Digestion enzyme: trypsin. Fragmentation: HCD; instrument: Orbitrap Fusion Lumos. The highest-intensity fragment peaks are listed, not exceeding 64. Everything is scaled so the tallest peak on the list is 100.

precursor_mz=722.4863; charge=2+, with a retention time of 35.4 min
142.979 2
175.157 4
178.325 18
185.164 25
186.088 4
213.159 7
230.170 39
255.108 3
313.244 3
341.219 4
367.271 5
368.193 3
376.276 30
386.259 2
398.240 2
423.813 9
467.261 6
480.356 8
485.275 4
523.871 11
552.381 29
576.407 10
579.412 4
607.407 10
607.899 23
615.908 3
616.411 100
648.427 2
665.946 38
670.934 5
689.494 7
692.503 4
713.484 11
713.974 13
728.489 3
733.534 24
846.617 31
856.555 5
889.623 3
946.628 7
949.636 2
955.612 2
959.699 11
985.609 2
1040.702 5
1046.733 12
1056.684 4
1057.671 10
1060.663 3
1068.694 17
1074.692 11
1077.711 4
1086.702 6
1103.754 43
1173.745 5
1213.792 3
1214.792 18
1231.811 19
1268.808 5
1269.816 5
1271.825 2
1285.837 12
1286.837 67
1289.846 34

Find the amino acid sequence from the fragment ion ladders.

The neutral mass calculated from the precursor m/z 722.4863 and charge 2+ is 1442.958 Da.

y ladder (C-terminus first), start = water + proton (19.018):
y1 376.276: +357.258 = K(+229.16)
y2 733.534: +357.258 = K(+229.16)
y3 846.617: +113.083 = L/I
y4 959.699: +113.082 = L/I
y5 1046.733: +87.034 = S
y6 1103.754: +57.021 = G
y7 1231.811: +128.057 = Q
Mass difference, last y ion to MH+: 212.15 = tentatively L/I + V, order unknown

Beginning at a proton (1.007), read the b ions from the N-terminus:
b2 213.159: +212.152 = tentatively L/I + V, order unknown
b3 341.219: +128.060 = Q
b4 398.240: +57.021 = G
b5 485.275: +87.035 = S
b(n) 1068.694: +583.419 = a gap, left open
From the last b ion to the whole peptide (MH+, less water): 357.26 = K(+229.16)

Putting the steps together: <gap 212.152>QGSLLK[+229.1629]K[+229.1629]. This is not a full sequence. Any L could be I.

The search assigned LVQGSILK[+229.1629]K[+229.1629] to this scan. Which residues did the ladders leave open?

212.152: LV, 212.152 by calculation
Whole peptide: calculated 1442.959 Da, measured 1442.958.

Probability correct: 99%
Peak annotations: a2 = 185.164, int(QG) = 186.088, b2 = 213.159, whole tag = 230.170, b3 = 341.219, y1 = 376.276, b4 = 398.240, b5-H2O = 467.261, y4++ = 480.356, b5 = 485.275, y5++ = 523.871, y6++ = 552.381, y7-H2O++ = 607.407, y7-NH3++ = 607.899, y7++ = 616.411, y8++ = 665.946, parent-H2O++ = 713.484, parent-NH3++ = 713.974, y2 = 733.534, y3 = 846.617, y4 = 959.699, a8 = 1040.702, y5 = 1046.733, b8 = 1068.694, y6 = 1103.754, y7-H2O = 1213.792, y7-NH3 = 1214.792, y7 = 1231.811